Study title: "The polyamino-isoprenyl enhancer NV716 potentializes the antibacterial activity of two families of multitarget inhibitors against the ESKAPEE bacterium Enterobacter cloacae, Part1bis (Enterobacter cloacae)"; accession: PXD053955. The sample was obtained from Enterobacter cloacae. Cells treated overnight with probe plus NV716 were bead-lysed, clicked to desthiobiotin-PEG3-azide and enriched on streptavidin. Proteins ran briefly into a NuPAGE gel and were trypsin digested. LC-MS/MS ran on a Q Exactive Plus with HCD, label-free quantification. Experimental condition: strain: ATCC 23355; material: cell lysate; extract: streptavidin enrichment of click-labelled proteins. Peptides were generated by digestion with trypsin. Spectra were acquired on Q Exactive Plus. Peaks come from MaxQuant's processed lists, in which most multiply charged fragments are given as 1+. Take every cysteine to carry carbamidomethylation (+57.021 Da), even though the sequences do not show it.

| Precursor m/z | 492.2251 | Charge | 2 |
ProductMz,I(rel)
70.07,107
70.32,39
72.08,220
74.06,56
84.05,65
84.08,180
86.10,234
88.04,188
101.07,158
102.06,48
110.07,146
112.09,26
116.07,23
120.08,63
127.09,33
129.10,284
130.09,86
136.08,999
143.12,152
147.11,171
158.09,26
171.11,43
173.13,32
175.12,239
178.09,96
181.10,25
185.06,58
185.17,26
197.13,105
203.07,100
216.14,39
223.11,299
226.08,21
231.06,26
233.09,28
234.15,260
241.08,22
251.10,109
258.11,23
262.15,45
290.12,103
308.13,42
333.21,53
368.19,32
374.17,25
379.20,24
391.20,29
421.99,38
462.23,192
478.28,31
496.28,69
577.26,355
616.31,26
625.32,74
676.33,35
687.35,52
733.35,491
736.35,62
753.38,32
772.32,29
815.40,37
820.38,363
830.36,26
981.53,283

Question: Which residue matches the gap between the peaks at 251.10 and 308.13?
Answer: The interval measures 57.03 and matches glycine (G), residue mass 57.02.

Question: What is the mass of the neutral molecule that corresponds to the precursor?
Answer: 982.436 Da, found by subtracting 1.00728 from the m/z and multiplying the difference by 2.

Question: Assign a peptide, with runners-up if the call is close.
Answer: {"YSGVDATDR": "99%"}

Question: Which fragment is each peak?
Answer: 175.12 is y1, 391.20 is y3, 462.23 is y4, 577.26 is y5, 676.33 is y6, 733.35 is y7, 820.38 is y8, 251.10 is b2, 308.13 is b3, 158.09 is y1-NH3, 233.09 is b2-H2O, 290.12 is b3-H2O, 223.11 is a2, 72.08 is imm(V), 74.06 is imm(T), 88.04 is imm(D), 112.09 is imm(R-NH3), 136.08 is imm(Y)

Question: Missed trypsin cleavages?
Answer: No missed sites.